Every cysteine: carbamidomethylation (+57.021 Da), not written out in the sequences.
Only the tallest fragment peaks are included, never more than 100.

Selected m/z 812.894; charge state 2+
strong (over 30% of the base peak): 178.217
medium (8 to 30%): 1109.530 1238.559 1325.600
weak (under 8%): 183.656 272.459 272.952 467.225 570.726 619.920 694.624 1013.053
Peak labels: 467.225 is y3, 1109.530 is y8, 1238.559 is y9, 1325.600 is y10
Candidates, best first:
1. VSISEGDDK[GG]IEYR (confidence 90%)
Modified residues: a diglycine remnant of ubiquitin on K9
Explained intensity: 27%
Bond coverage: 4 of 12
Measured neutral mass: 1623.773 Da
Order not shown by the fragments: V1-I3, G6-I10, E11-R13

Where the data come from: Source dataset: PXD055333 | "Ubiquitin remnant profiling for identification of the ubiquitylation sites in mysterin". Sample from Homo sapiens. Conditions of this sample: strain: HEK293T; material: cells; genotype: mysterin RING finger mutant (H4014N) overexpression; extract: K-ε-GG ubiquitin remnant peptide enrichment. Proteins were digested with trypsin. These are HCD spectra acquired on Orbitrap Fusion Lumos.